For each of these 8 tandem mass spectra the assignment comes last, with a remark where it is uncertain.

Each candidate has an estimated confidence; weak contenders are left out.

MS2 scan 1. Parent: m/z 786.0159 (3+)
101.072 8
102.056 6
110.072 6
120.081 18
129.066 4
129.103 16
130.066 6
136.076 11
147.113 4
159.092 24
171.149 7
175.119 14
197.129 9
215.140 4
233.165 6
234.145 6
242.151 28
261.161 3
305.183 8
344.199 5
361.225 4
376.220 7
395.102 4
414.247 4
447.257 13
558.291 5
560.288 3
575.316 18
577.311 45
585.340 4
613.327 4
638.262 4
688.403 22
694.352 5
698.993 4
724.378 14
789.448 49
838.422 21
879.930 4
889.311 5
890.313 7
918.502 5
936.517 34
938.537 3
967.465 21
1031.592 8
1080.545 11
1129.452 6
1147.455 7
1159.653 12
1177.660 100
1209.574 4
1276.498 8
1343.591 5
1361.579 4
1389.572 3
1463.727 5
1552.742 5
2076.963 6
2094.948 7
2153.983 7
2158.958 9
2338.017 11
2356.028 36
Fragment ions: imm E 102.056; imm F 120.081; y1 175.119; y5-NH3 560.288; y5 577.311; y6 724.378; y7 838.422; b8 890.313; y8 967.465; y9 1080.545; b10-H2O 1129.452; b10 1147.455; b11 1276.498; a12 1361.579; b12 1389.572; y18 2153.983; precursor 2356.028
Suggested sequence: SDN[+0.9840]REDGDKEELENFPFSAR
Match confidence: likely, 75%
Alternative assignments: SDNR[+0.9840]EDGDKEELENFPFSAR [long shot, 5%]
Too few site-determining ions to place the modification firmly.

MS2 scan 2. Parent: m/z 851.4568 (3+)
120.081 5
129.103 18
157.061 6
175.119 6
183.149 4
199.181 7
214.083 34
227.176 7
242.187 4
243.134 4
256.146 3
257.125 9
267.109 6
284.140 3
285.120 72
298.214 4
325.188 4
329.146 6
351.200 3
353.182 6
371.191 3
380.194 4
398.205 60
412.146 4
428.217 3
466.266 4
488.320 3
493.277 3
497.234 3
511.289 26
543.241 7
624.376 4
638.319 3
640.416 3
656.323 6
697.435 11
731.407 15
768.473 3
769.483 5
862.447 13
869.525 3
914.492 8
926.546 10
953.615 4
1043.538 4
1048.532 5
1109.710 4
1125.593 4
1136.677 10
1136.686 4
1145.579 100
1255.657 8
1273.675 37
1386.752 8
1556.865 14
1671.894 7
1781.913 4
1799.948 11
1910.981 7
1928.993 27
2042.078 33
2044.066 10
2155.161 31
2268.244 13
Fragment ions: b1 157.061; y1 175.119; internal LL-CO 199.181; b2 214.083; internal LL 227.176; internal IK 242.187; internal LE 243.134; internal PW-CO 256.146; a3 257.125; b3-H2O 267.109; internal PW 284.140; b3 285.120; internal ALL 298.214; internal LEQ-H2O 353.182; internal LEQ 371.191; b4-H2O 380.194; b4 398.205; y4 488.320; b5-H2O 493.277; b5 511.289; b6 624.376; y7 731.407; y8 862.447; y9 1048.532; y10 1145.579; y11-H2O 1255.657; y11 1273.675; y12 1386.752; y14 1556.865; y15 1671.894; y16 1799.948; y17-H2O 1910.981; y17 1928.993; y18 2042.078; y19 2155.161; y20 2268.244
Suggested sequence: [+27.9949]-QGALLLEQDGIIKPWMGGEISLR
Match confidence: very likely, 90%

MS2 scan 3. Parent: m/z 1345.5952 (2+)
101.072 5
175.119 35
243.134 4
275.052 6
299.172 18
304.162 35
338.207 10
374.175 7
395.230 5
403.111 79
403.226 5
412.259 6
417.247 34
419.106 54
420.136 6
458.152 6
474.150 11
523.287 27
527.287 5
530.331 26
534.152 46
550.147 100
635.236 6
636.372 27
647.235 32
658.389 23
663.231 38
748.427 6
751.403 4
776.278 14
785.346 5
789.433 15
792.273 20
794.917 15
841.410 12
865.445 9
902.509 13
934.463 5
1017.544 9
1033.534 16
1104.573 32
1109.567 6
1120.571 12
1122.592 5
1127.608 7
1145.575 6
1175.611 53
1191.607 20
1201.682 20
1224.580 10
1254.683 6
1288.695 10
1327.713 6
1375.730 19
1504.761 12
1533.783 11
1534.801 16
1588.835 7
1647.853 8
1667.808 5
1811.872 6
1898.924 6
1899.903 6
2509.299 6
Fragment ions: imm Q 101.072; y1 175.119; internal LE 243.134; b2 275.052; y2 304.162; b3 403.111; y3 417.247; y4 530.331; b4 550.147; a5 635.236; y5 658.389; b5 663.231; y6 789.433; b6 792.273; y7 902.509; y8 1017.544; y9 1104.573; y10 1175.611; y11 1288.695; y12 1375.730; y13 1504.761; y16 1811.872; y17 1898.924
Suggested sequence: C[+39.9949]MQM[+15.9949]LESGSYESIASDLMQLIER
Match confidence: likely, 65%
Alternative assignments: C[+39.9949]M[+15.9949]QMLESGSYESIASDLMQLIER [long shot, 5%]
Too few site-determining ions to place the modification firmly.

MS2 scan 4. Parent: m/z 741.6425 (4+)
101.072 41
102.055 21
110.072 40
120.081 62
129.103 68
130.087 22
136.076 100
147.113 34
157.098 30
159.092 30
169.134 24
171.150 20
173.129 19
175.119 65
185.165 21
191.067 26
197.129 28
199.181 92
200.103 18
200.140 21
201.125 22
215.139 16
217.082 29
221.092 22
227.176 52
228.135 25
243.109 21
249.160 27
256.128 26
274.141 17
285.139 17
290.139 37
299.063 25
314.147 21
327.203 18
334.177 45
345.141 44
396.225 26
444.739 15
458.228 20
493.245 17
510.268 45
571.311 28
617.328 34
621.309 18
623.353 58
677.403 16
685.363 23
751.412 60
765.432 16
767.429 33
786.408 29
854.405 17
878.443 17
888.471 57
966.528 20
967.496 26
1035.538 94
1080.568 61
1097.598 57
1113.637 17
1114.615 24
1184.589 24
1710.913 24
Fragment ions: imm Q 101.072; imm E 102.055; y1-H2O 129.103; y1-NH3 130.087; y1 147.113; a2 199.181; y2-H2O 200.140; y2-NH3 201.125; b2 227.176; b5 571.311; b7 767.429; b9 966.528; b10 1080.568
Suggested sequence: LISEQPVAQNLVGDNQPTKLGELEGNAK at M+1
Match confidence: toss-up, 55%

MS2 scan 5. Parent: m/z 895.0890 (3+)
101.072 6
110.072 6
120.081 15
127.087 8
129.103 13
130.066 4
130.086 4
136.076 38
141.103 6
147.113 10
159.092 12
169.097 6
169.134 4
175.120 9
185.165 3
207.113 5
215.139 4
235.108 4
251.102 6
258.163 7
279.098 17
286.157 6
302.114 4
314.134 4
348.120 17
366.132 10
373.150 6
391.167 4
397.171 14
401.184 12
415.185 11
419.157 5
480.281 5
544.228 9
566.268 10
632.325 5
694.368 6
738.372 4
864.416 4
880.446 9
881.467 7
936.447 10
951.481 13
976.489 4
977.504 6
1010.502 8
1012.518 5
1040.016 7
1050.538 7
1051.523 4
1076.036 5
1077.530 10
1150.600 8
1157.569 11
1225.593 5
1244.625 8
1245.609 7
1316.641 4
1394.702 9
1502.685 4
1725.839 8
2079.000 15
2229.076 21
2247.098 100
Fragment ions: imm Y 136.076; internal AP-CO 141.103; imm W 159.092; internal AP 169.097; y1 175.120; a2 251.102; b2 279.098; b3-H2O 348.120; b3 366.132; b4-H2O 419.157; y4 566.268; y5 694.368; y6 880.446; y7 951.481; y19++ 1040.016; y8 1050.538; y11 1394.702; y19 2079.000; y21-H2O 2229.076; y21 2247.098
Suggested sequence: YDSAPATD[-18.0106]GSGTALGWTVAWKNNYR
Match confidence: long shot, 25%
Alternative assignments: YDSAPATDGS[-18.0106]GTALGWTVAWKNNYR [long shot, 5%]
Too few site-determining ions to place the modification firmly.

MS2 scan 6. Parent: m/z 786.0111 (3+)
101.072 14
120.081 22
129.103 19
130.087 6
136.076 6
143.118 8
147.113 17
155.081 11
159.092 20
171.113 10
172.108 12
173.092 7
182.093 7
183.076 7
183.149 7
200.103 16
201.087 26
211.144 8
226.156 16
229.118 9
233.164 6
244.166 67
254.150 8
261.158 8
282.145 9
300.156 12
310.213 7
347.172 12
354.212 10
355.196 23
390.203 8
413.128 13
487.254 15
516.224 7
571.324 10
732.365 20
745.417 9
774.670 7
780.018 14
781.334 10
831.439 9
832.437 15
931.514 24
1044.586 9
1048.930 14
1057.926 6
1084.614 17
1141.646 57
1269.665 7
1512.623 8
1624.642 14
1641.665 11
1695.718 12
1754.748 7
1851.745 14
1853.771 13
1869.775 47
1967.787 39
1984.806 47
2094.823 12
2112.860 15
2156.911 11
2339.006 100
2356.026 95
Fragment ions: a1 101.072; imm F 120.081; y1-H2O 129.103; y1-NH3 130.087; y1 147.113; imm W 159.092; a2 172.108; b2-H2O 182.093; b2-NH3 183.076; internal PL-CO 183.149; b2 200.103; internal PL 211.144; y2-H2O 226.156; internal LD 229.118; y2 244.166; b3 347.172; y3-H2O 354.212; y3-NH3 355.196; y4 487.254; b4-NH3 516.224; b12 1512.623; b13-NH3 1624.642; b13 1641.665; y14 1695.718; b14 1754.748; b15 1869.775; b16-NH3 1967.787; b16 1984.806; b17 2112.860; y17 2156.911; precursor 2356.026
Suggested sequence: QAFWQPLC[+57.0215]QVSEELDDQPK, carrying a calcium ion in place of two protons (+37.947 Da) at an undetermined site
Match confidence: very likely, 90%

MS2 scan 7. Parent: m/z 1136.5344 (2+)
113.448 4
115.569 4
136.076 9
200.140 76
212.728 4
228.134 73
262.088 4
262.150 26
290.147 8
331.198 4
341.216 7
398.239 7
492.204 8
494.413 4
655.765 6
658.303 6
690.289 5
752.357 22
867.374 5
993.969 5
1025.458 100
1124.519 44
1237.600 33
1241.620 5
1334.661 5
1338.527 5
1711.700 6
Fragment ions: imm Y 136.076; a2 200.140; b2 228.134; y2 262.150; b3 341.216; b4 398.239; y4 492.204; y6 752.357; y7 867.374; y9 1025.458; y10 1124.519; y11 1237.600; b12 1334.661
Suggested sequence: NILGYTDEELVSADFIS[+27.9949]DSR
Match confidence: likely, 80%
Alternative assignments: NILGYTDEELVSADFISDS[+27.9949]R [long shot, 10%]
Too few site-determining ions to place the modification firmly.

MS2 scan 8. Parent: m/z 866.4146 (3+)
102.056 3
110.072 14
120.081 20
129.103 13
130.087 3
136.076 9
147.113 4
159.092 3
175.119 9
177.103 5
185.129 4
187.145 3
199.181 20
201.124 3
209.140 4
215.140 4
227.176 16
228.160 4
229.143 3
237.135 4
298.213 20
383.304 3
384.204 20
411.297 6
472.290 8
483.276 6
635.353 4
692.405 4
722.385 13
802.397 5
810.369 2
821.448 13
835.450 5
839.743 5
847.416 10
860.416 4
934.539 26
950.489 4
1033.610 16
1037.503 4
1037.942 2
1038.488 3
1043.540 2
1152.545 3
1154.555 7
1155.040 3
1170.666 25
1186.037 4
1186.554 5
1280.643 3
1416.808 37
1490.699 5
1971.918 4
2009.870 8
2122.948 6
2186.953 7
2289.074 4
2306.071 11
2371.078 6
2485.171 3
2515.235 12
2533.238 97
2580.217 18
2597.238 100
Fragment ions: imm E 102.056; imm H 110.072; imm F 120.081; y1 175.119; a2 199.181; b2 227.176; b3 298.213; a4 383.304; b4 411.297; precursor-H2O+++ 860.416; y22++ 1186.037; b14 1490.699; y19-CH4SO 2009.870; y20-CH4SO 2122.948; y20 2186.953; y22 2371.078; precursor 2597.238
Suggested sequence: LIALLANGEFHSGEQLGETLGM[+15.9949]SR plus a calcium ion in place of two protons (+37.947 Da), site not determined
Match confidence: long shot, 30%

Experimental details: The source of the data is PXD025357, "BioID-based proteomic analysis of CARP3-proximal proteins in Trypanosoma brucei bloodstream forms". Source organism: Trypanosoma brucei. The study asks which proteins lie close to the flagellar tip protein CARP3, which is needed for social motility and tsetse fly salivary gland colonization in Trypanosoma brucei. Protease: trypsin. Measured on Q Exactive. The peak lists were processed by MaxQuant, which moves fragments of known charge to their 1+ m/z.